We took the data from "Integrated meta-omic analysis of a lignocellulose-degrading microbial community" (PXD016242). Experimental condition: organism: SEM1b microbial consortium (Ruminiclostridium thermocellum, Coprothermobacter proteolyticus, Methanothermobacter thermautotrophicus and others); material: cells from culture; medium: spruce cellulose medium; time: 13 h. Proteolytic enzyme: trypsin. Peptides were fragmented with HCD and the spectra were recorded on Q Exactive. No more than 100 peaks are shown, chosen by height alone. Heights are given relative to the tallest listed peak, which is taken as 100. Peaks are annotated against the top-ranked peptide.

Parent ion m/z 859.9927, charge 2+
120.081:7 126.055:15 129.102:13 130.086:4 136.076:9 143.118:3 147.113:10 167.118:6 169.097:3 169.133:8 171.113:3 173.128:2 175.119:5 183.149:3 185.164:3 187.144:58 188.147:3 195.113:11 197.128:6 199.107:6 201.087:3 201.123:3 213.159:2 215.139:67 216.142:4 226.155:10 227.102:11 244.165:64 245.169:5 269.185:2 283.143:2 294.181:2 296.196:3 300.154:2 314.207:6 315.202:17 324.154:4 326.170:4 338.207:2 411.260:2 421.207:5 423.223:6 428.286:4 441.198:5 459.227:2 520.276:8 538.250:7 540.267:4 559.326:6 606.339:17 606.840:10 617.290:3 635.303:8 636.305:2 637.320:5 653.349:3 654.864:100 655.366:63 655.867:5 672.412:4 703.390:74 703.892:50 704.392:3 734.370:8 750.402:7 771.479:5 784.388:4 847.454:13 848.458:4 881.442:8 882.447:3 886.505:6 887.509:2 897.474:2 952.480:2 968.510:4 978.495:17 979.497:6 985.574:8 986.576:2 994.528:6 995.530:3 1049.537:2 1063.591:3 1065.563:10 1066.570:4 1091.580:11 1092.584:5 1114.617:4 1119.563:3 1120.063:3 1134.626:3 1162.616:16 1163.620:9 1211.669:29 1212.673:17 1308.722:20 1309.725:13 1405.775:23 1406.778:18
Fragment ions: 147.113: y1 +K, 244.165: y2 +P, 315.202: y3 +A, 428.286: y4 +I, 559.326: y5 +M, 672.412: y6 +I, 771.479: y7 +V, 886.505: y8 +D, 985.574: y9 +V, 1114.617: y10 +E, 1211.669: y11 +P, 606.339: y11²⁺, 1308.722: y12 +P, 654.864: y12²⁺, 1405.775: y13 +P, 703.390: y13²⁺, 215.139: b2 +TI, 314.207: b3 +V, 411.260: b4 +P, 129.102: y1-H2O, 130.086: y1-NH3, 226.155: y2-H2O, 197.128: b2-H2O, 296.196: b3-H2O, 187.144: a2, 167.118: PP-CO internal, 169.097: AP internal, 185.164: IV-CO internal, 195.113: PP internal, 199.107: PE-CO internal, 213.159: IV internal, 227.102: PE internal, 294.181: VPP internal, 324.154: PPE internal, 326.170: PEV internal, 421.207: PPPE internal, 423.223: PPEV internal, 441.198: PEVD internal, 459.227: DVIM internal, 520.276: PPPEV internal, 538.250: PPEVD internal, 540.267: PEVDV internal, 635.303: PPPEVD internal, 637.320: PPEVDV internal, 653.349: PEVDVI internal, 188.147: a2 13C, 216.142: b2 13C, 245.169: y2 13C, 606.840: y11²⁺ 13C, 636.305: PPPEVD internal 13C, 655.366: y12²⁺ 13C, 655.867: y12²⁺ 13C2, 703.892: y13²⁺ 13C, 704.392: y13²⁺ 13C2, 887.509: y8 13C, 986.576: y9 13C, 1212.673: y11 13C, 1309.725: y12 13C, 1406.778: y13 13C
Candidate peptides:
  TIVPPPEVDVIMIAPK | 0.99
Mods: none | Theoretical neutral mass: 1717.9688 Da | Mass error: +1.2 ppm | Intensity explained: 79% | Bonds covered: 14 of 15 | Source protein: Ketol-acid reductoisomerase (NADP(+)) (ilvC, A3DIE1) | Order taken from the database: T1-I2